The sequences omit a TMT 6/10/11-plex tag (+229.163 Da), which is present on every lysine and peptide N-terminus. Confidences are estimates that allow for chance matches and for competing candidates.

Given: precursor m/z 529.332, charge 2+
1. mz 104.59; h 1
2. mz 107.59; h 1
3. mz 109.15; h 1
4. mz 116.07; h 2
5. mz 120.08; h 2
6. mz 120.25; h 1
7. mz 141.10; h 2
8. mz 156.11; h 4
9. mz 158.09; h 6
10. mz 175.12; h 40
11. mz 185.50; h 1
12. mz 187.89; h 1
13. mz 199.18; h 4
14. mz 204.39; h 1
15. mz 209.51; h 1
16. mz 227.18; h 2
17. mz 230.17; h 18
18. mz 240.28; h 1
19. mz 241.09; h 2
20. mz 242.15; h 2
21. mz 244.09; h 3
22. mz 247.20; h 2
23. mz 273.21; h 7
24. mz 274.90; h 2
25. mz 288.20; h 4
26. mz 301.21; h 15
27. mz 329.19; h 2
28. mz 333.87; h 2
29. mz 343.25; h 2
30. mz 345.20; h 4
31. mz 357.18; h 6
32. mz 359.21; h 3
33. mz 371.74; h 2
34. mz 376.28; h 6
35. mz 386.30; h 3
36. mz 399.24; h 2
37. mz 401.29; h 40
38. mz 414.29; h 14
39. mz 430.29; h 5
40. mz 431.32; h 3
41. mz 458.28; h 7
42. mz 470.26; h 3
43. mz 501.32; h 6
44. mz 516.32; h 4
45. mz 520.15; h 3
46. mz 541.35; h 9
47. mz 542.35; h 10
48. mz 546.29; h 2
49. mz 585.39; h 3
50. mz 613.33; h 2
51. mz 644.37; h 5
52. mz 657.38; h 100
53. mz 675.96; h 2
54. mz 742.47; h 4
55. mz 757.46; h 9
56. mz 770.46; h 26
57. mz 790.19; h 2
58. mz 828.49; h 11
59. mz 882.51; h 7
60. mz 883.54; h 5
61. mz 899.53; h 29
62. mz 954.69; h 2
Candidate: AIQDIIR (confidence 50%); else ALQDIIR (confidence 25%); else ALQDLLR (confidence 25%)
Mass alone cannot separate the I and L versions.
Measured neutral mass: 1056.649 Da
Fragment assignments (top candidate): 175.12 (y(1)+), 288.20 (y(2)+), 401.29 (y(3)+), 516.32 (y(4)+), 644.37 (y(5)+), 757.46 (y(6)+), 301.21 (b(1)+), 414.29 (b(2)+), 542.35 (b(3)+), 657.38 (b(4)+), 770.46 (b(5)+), 883.54 (b(6)+), 158.09 (y(1)-NH3+), 273.21 (a(1)+), 386.30 (a(2)+), 742.47 (a(5)+), 199.18 (II-CO internal), 227.18 (II internal), 242.15 (IQ internal), 244.09 (QD internal), 357.18 (IQD internal), 470.26 (IQDI internal), 230.17 (cleaved tag)

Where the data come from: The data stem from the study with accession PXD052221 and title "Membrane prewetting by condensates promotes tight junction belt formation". The sample analysed here came from Canis lupus familiaris. Sample conditions: strain: MDCK-II. Digestion was done with trypsin. Source instrument: Orbitrap Fusion Lumos.